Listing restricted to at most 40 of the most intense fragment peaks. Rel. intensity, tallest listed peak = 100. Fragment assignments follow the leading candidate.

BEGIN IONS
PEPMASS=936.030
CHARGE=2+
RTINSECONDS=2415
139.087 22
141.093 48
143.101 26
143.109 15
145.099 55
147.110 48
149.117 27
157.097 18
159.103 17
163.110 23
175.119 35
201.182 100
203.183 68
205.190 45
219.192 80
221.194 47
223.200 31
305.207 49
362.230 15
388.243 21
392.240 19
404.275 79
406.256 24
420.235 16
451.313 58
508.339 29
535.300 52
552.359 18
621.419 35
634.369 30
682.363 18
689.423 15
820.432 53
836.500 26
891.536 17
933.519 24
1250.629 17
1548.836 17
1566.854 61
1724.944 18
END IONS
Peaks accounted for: [(451.313, "y1"), (820.432, "b5"), (535.300, "b2"), (621.419, "y3"), (634.369, "b3"), (508.339, "y2"), (406.256, "b1"), (933.519, "b6"), (1250.629, "b9")]
Possible identities:
#1 (+304.21)-TEVGEITTDLGK(+304.21) (prob. 99%)
Monoisotopic mass: 1870.0509 Da
Explained intensity: 23%
Protein: FACT complex subunit (C7M84_018023, A0A3R7P8T5)
Location: 733-744

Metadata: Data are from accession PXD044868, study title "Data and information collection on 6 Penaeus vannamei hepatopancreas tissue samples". In terms of species, the sample is from Penaeus vannamei. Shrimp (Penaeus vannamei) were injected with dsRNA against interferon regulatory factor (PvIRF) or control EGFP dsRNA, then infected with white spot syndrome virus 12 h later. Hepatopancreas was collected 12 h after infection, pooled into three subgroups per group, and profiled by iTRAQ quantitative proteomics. The proteins underwent trypsin digestion. Instrument: Q Exactive HF.